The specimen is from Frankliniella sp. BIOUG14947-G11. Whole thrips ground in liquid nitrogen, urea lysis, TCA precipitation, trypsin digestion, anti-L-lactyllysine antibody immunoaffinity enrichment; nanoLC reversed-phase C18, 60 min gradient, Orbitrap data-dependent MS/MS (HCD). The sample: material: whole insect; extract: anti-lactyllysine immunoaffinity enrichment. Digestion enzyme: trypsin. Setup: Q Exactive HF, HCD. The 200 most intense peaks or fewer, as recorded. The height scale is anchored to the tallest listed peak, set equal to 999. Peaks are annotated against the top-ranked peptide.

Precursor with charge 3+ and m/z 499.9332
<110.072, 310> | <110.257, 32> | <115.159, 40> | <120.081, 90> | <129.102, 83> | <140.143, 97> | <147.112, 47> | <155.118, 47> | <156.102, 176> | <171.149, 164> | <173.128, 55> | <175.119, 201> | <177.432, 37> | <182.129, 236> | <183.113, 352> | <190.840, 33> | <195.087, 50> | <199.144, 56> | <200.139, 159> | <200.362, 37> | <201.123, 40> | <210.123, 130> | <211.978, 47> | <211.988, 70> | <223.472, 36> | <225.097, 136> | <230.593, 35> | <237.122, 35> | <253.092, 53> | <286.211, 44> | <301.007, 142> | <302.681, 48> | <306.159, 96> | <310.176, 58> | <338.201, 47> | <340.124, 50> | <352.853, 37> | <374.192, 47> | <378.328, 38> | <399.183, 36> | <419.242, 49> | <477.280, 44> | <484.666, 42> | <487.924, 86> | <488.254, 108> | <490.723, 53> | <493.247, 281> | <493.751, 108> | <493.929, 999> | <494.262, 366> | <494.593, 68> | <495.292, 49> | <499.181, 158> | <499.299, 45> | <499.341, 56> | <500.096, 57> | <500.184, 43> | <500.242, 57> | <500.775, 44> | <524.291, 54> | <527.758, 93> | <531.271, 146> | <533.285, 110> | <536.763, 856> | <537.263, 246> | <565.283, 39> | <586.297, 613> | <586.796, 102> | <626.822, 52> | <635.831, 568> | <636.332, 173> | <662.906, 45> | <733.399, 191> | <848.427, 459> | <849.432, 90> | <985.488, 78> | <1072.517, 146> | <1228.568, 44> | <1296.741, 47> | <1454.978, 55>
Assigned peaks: 175.119: y1 +R | 306.159: y2 +M | 419.242: y3 +L | 210.123: y3^2 | 533.285: y4 +N | 733.399: y5 +K(lac) | 848.427: y6 +D | 985.488: y7 +H | 493.247: y7^2 | 1072.517: y8 +S | 536.763: y8^2 | 586.297: y9^2 +V | 635.831: y10^2 +V | 527.758: y8-H2O^2 | 626.822: y10-H2O^2 | 310.176: b3-NH3 | 495.292: b5-H2O | 374.192: b7-H2O^2 | 531.271: b9-H2O^2 | 200.139: a2 | 493.929: p-H2O^3 | 171.149: internal-VV-CO | 199.144: internal-VV | 225.097: internal-SH | 253.092: internal-HD | 340.124: internal-SHD | 110.072: imm H | 493.751: y7^2 iso1 | 494.262: p-H2O^3 iso1 | 494.593: p-H2O^3 iso2 | 537.263: y8^2 iso1 | 586.796: y9^2 iso1 | 636.332: y10^2 iso1 | 849.432: y6 iso1
Assignment: QVVVSHDK(lac)NLMR
Certainty: fairly confident, 90%
PTMs: lactylation on K8
Elemental formula: C63H108N20O20S
Theoretical neutral mass: 1496.7769 Da
Matched intensity: 70%
Neutral mass: 1496.778 Da